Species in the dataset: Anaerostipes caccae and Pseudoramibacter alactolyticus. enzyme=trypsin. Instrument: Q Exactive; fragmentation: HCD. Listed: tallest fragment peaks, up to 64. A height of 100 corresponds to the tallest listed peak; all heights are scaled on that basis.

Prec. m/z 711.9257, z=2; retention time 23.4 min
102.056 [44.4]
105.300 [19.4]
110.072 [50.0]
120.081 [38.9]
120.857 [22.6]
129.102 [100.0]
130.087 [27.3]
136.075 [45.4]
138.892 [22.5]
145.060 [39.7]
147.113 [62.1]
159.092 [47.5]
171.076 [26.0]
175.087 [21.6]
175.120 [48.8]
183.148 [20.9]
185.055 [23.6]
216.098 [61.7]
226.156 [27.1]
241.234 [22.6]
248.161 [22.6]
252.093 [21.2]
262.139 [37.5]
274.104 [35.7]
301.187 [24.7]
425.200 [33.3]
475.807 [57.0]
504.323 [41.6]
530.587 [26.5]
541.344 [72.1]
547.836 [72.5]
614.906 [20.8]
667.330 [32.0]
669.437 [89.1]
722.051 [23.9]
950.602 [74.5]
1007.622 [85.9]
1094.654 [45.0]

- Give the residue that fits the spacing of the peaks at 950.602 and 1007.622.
  The match is glycine (G): gap 57.020, residue mass 57.021.

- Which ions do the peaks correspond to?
  175.120 = y1 | 541.344 = y5 | 669.437 = y6 | 950.602 = y9 | 475.807 = y9 2+ | 1007.622 = y10 | 504.323 = y10 2+ | 1094.654 = y11 | 547.836 = y11 2+ | 216.098 = b3 | 145.060 = int. SG

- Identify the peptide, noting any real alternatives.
  TGGLSGPAIKPVAVR - high

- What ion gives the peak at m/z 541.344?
  The signal at m/z 541.344 is annotated y5: the last 5 residues (PVAVR), charge 1+.

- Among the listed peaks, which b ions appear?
  b3.